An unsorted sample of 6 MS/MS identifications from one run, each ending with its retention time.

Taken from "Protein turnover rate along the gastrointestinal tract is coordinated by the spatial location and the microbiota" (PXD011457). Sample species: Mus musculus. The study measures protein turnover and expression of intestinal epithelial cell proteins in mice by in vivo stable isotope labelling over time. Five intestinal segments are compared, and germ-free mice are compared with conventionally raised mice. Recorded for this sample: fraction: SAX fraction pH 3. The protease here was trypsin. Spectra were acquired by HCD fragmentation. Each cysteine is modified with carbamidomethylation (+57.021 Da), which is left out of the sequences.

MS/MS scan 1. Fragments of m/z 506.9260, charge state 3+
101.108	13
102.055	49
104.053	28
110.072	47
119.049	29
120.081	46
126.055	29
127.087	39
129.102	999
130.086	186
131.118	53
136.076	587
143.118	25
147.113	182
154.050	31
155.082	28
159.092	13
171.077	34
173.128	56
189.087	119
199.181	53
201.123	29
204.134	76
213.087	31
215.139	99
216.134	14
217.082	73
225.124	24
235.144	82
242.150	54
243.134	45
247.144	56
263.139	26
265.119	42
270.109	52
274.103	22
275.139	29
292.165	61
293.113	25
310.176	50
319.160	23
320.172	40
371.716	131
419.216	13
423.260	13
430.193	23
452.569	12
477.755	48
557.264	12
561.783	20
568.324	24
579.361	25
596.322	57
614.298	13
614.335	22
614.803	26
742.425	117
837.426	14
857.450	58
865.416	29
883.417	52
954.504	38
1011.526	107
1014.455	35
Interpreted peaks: y1 = 147.113, y2 = 310.176, y3 = 423.260, y4 = 579.361, y5 = 742.425, y5^2+ = 371.716, y6 = 857.450, y7 = 954.504, y7^2+ = 477.755, y8 = 1011.526, y10^2+ = 614.298, y11^3+ = 452.569, b2 = 292.165, y1-H2O = 129.102, y1-NH3 = 130.086, y9-H2O^2+ = 561.783, b2-NH3 = 275.139, GPD internal = 270.109, SEG internal = 274.103, YRLY internal = 596.322, imm K = 101.108, imm E = 102.055, imm Y = 136.076
Suggested sequence: YKSEGPDYRLYK
How sure: 0.99
Eluted at 27.1 min

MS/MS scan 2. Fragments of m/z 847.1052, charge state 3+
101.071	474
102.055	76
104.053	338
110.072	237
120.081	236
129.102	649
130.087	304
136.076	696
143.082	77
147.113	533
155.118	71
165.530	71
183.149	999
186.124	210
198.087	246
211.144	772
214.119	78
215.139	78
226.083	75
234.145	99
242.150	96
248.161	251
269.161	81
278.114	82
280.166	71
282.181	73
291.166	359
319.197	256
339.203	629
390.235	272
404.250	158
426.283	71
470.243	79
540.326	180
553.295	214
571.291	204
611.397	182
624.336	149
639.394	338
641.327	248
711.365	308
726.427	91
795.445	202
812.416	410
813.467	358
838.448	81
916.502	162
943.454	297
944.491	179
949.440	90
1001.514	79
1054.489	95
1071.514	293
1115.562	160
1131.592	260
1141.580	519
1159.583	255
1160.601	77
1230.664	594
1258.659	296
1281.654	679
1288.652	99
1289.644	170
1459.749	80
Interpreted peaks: y1 = 147.113, y2 = 248.161, y3 = 319.197, y4 = 390.235, y5 = 553.295, y6 = 624.336, y7 = 711.365, y8 = 812.416, y9 = 943.454, y10 = 1071.514, y12 = 1281.654, y12^2+ = 641.327, b4 = 426.283, b5 = 540.326, b6 = 639.394, b7 = 726.427, b9 = 944.491, b10 = 1001.514, b12 = 1159.583, b13 = 1258.659, y1-H2O = 129.102, y1-NH3 = 130.087, y10-NH3 = 1054.489, b8-H2O = 795.445, b12-H2O = 1141.580, b12-H2O^2+ = 571.291, a6 = 611.397, a9 = 916.502, a12 = 1131.592, a13 = 1230.664, AA internal = 143.082, PL-CO internal = 183.149, VN-CO internal = 186.124, PL internal = 211.144, VN internal = 214.119, LQ internal = 242.150, PLQ internal = 339.203, PLQM internal = 470.243, imm Q = 101.071, imm M = 104.053, imm Y = 136.076
Suggested sequence: GRLVNVSSMGGTVPLQMTSAYAATK
How sure: 0.99
Eluted at 75.9 min

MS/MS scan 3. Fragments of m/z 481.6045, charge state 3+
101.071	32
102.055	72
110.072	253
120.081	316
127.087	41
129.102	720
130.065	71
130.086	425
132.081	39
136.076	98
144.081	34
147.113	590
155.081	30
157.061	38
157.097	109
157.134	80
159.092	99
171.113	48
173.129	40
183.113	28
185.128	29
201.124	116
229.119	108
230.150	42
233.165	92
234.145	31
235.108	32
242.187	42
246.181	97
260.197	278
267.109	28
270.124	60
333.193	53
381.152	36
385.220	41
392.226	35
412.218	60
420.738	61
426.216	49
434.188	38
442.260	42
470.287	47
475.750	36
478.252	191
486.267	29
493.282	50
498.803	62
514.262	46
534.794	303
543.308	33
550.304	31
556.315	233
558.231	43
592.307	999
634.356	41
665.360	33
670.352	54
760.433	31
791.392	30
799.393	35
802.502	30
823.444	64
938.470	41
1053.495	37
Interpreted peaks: y1 = 147.113, y2 = 260.197, y11^2+ = 665.360, b2 = 229.119, b3 = 385.220, b4 = 514.262, b6^2+ = 392.226, b7^2+ = 420.738, b9^2+ = 534.794, b10^2+ = 592.307, y1-H2O = 129.102, y1-NH3 = 130.086, y2-H2O = 242.187, b7-NH3 = 823.444, a2 = 201.124, a4 = 486.267, GL internal = 171.113, imm E = 102.055
Suggested sequence: LDRELRGLDDIK
How sure: 0.98
Eluted at 38.2 min

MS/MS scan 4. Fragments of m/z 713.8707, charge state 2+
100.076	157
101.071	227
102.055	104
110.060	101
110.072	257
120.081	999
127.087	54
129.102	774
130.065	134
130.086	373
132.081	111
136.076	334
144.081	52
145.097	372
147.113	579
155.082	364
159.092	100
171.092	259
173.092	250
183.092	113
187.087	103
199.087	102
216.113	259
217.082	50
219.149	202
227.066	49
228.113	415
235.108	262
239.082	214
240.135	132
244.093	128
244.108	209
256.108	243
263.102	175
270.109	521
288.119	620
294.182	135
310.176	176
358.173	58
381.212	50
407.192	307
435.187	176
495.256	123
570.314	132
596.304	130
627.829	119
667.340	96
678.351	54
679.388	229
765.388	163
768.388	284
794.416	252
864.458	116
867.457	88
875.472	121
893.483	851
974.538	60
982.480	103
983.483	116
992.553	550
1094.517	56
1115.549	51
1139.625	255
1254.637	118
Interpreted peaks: y1 = 147.113, y2 = 294.182, y6 = 679.388, y7 = 794.416, y8 = 893.483, y9 = 992.553, y10 = 1139.625, y10^2+ = 570.314, y11 = 1254.637, y11^2+ = 627.829, y12^2+ = 678.351, b2 = 173.092, b3 = 288.119, b4 = 435.187, y1-H2O = 129.102, y1-NH3 = 130.086, y8-H2O = 875.472, y9-H2O = 974.538, b2-H2O = 155.082, b3-H2O = 270.109, b11-H2O = 1115.549, a2 = 145.097, a4 = 407.192, TD internal = 217.082, DF-CO internal = 235.108, DF internal = 263.102, imm F = 120.081
Suggested sequence: ATDFVVDRAGTFK
How sure: 0.99
Eluted at 38.7 min

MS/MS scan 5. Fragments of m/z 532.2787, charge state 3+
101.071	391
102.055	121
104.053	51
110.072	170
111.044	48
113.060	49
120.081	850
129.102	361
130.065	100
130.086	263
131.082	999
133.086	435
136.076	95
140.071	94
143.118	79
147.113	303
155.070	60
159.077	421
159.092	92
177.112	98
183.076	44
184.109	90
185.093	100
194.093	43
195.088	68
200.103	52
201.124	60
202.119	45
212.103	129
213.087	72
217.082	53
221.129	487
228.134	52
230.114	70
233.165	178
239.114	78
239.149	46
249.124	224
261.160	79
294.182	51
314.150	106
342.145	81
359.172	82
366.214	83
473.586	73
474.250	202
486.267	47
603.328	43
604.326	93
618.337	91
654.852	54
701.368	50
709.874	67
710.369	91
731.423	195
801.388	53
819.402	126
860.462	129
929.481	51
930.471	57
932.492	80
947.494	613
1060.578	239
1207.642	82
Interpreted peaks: y1 = 147.113, y4 = 618.337, y5 = 731.423, y5^2+ = 366.214, y6 = 860.462, y7 = 947.494, y7^2+ = 474.250, y8 = 1060.578, y9 = 1207.642, y9^2+ = 604.326, y10^2+ = 654.852, b2 = 159.077, y1-H2O = 129.102, y1-NH3 = 130.086, y7-H2O = 929.481, y7-NH3 = 930.471, y11-H2O^2+ = 709.874, y11-NH3^2+ = 710.369, a2 = 131.082, AQ internal = 200.103, LS internal = 201.124, QT-CO internal = 202.119, QT-H2O internal = 212.103, SE internal = 217.082, TF-CO internal = 221.129, QT internal = 230.114, FL-CO internal = 233.165, TF internal = 249.124, FL internal = 261.160, SEIR internal = 486.267, imm Q = 101.071, imm E = 102.055, imm F = 120.081, imm W = 159.092
Suggested sequence: SAQTFLSEIRWEK
How sure: 0.99
Eluted at 77.8 min

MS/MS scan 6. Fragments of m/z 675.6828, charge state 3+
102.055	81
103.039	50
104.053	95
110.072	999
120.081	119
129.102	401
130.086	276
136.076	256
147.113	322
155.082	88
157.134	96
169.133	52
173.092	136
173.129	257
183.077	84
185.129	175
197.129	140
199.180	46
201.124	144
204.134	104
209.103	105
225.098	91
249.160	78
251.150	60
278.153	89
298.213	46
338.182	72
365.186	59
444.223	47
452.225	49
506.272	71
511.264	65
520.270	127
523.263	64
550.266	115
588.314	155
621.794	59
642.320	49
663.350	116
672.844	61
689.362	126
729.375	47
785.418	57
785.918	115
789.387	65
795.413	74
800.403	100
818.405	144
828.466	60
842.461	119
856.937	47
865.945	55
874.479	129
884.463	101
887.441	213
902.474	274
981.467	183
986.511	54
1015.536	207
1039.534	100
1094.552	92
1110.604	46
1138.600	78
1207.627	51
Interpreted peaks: y1 = 147.113, y2 = 278.153, y3 = 365.186, y5 = 550.266, y6 = 663.350, y7 = 800.403, y8 = 887.441, y8^2+ = 444.223, y9 = 986.511, y15^2+ = 884.463, b6 = 642.320, b7 = 789.387, b8 = 902.474, b9 = 1039.534, b9^2+ = 520.270, b10 = 1138.600, b14^2+ = 795.413, y1-H2O = 129.102, y1-NH3 = 130.086, b2-H2O = 183.077, b9-H2O^2+ = 511.264, b11-H2O = 1207.627, b12-H2O^2+ = 672.844, a1 = 102.055, a2 = 173.092, a8 = 874.479, a10 = 1110.604, SH internal = 225.098, IH internal = 251.150, SHL internal = 338.182, SHLN internal = 452.225, imm M = 104.053, imm H = 110.072, imm F = 120.081
Suggested sequence: EAGVERFIHVSHLNASMK
How sure: 0.99
Eluted at 54.6 min